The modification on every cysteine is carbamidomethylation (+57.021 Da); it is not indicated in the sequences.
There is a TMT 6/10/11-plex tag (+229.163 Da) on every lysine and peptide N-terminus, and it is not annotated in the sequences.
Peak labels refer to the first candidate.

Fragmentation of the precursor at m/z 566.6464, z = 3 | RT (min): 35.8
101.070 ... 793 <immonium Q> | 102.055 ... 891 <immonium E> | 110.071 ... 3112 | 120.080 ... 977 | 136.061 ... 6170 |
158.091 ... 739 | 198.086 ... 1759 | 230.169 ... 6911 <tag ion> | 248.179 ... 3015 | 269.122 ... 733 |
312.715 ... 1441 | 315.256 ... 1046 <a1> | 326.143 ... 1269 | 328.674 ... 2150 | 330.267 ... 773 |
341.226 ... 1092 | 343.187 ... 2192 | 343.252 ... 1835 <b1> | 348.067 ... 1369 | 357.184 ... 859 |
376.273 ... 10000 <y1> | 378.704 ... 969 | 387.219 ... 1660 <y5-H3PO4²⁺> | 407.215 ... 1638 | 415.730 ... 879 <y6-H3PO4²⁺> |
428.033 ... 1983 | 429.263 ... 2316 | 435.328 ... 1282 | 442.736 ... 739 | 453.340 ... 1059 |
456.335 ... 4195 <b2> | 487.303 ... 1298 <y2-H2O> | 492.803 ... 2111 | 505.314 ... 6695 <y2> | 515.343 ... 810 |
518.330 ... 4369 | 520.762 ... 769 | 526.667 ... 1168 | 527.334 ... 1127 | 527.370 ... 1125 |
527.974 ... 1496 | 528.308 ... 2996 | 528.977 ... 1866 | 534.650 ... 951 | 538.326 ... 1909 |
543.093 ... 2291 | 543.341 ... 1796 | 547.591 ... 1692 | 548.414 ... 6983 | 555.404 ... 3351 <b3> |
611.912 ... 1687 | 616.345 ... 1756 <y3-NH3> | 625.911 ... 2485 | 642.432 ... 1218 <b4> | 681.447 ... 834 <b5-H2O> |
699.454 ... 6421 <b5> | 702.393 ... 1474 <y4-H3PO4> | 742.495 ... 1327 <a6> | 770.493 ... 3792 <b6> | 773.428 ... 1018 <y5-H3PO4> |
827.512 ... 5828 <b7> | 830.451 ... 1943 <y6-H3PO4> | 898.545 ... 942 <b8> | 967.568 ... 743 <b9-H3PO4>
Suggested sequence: LLVSGAGAS(ph)QEK
Confidence: confident, 99%
Formula: C65[13C]8H127N16[15N]2O25P
Precursor error: +0.4 ppm
Intensity explained: 47%
Bonds covered: 10 of 11
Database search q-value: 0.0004
Protein's organism: Danio rerio

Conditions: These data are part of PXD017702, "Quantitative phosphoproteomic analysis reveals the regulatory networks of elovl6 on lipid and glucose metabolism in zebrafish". The sample was sourced from Danio rerio. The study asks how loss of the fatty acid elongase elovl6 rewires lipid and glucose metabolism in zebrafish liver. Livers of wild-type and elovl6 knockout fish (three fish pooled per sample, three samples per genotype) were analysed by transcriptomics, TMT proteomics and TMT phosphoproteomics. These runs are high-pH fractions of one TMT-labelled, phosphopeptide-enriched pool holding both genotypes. Sample details: material: liver; extract: IMAC phosphopeptide enrichment; tmt mix: wild type and elovl6 knockout livers. Digestion: trypsin. Instrument = Q Exactive Plus; fragmentation = HCD.